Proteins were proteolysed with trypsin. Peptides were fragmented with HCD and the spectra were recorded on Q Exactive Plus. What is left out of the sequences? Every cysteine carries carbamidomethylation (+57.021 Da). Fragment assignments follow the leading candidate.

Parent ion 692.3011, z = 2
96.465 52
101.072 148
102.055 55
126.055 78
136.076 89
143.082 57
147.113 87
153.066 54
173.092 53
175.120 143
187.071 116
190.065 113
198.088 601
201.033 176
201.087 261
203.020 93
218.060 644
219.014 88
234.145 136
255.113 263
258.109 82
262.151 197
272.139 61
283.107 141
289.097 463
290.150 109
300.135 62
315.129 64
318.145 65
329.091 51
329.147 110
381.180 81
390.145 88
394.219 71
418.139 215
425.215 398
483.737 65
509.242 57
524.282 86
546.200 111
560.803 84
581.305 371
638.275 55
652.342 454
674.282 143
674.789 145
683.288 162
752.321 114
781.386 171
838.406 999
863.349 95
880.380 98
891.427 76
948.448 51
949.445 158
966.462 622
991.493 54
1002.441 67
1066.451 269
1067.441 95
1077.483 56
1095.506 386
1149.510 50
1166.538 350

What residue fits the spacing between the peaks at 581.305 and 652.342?
The spacing of 71.037 matches alanine (A), whose residue mass is 71.037.

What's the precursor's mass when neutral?
With 1.00728 as the proton mass, (m/z − 1.00728) × 2 = 1382.588 Da.

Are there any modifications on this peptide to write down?
None to report.

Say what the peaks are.
101.072: immonium Q, 102.055: immonium E, 136.076: immonium Y, 173.092: internal AE-CO, 175.120: y1+, 187.071: internal GE, 190.065: a2+, 201.087: internal AE, 218.060: b2+, 258.109: internal EQ, 262.151: y2+, 289.097: b3+, 315.129: internal EQG, 329.147: internal AEQ, 390.145: a4+, 418.139: b4+, 425.215: y3+, 483.737: y9++, 524.282: y4+, 546.200: b5+, 581.305: y5+, 652.342: y6+, 781.386: y7+, 838.406: y8+, 948.448: y9-H2O+, 949.445: y9-NH3+, 966.462: y9+, 1095.506: y10+, 1149.510: y11-NH3+, 1166.538: y11+

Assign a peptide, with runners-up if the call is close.
- GCAEQGEAGVYSR [99%]

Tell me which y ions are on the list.
y1, y2, y3, y4, y5, y6, y7, y8, y9, y10 and y11.

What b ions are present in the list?
b2, b3, b4 and b5.

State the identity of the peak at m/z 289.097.
The peak at m/z 289.097 is b3+: the first 3 residues (GCA), charge 1+.